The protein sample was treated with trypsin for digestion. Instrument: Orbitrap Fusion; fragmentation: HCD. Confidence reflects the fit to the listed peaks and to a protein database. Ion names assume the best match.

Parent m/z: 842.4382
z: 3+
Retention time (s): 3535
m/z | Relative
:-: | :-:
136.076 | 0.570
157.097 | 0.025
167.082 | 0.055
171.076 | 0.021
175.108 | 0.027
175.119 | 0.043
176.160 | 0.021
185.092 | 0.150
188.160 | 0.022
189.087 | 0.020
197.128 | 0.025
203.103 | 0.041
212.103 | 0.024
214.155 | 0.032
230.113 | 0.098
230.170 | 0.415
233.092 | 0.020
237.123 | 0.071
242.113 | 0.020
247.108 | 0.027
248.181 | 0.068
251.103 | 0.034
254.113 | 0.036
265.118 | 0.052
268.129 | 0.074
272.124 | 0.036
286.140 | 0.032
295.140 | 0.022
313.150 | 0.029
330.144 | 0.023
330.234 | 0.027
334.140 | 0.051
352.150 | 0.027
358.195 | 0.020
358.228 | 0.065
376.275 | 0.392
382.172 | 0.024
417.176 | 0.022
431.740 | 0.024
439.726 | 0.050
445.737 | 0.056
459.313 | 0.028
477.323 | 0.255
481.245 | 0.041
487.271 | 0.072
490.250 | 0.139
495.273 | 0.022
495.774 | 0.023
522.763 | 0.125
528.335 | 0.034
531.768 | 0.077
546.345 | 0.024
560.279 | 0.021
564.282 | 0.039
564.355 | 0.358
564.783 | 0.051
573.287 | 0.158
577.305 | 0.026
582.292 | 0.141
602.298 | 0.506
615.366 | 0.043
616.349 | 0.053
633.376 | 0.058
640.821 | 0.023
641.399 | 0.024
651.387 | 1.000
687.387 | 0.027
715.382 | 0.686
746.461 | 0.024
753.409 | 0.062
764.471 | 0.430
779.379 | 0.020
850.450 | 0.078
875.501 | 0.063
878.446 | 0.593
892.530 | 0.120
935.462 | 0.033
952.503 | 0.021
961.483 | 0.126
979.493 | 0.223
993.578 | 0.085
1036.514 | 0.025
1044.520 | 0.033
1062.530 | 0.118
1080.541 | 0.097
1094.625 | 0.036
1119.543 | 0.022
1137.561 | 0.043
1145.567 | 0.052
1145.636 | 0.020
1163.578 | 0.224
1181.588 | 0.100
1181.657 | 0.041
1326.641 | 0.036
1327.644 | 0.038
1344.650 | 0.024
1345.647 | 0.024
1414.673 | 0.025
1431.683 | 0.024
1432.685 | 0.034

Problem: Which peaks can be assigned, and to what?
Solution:
136.076 → imm. Y
171.076 → ST-18 internal
175.108 → TT-28 internal
185.092 → TT-18 internal
189.087 → ST internal
203.103 → TT internal
212.103 → TQ-18 internal
230.113 → TQ internal
230.170 → tag ion
233.092 → YS-18 internal
237.123 → YT-28 internal
247.108 → YT-18 internal
251.103 → YS internal
265.118 → YT internal
330.234 → a1
334.140 → TYS-18 internal
352.150 → TYS internal
358.228 → b1
376.275 → y1
459.313 → y2-18
477.323 → y2
487.271 → b2
546.345 → y3-18
564.355 → y3
602.298 → b3
633.376 → y4-18
651.387 → y4
687.387 → a4
715.382 → b4
746.461 → y5-18
764.471 → y5
850.450 → a5
875.501 → y6-17
878.446 → b5
892.530 → y6
961.483 → b6-18
979.493 → b6
993.578 → y7
1062.530 → b7-18
1080.541 → b7
1094.625 → y8
1163.578 → b8-18
1181.588 → b8
1181.657 → y9
1326.641 → b9-18
1327.644 → b9-18 isotope
1344.650 → b9
1345.647 → b9 isotope
1431.683 → b10
1432.685 → b10 isotope

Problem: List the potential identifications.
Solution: [+229.1629]-QEDLYTTTYSTTQISSTK[+229.1629] (very strong)

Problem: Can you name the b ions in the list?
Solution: b1, b2, b3, b4, b5, b6, b7, b8, b9 and b10.

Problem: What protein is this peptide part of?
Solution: Short stop, isoform H (shot, A1Z9J3), residues 1427 to 1444.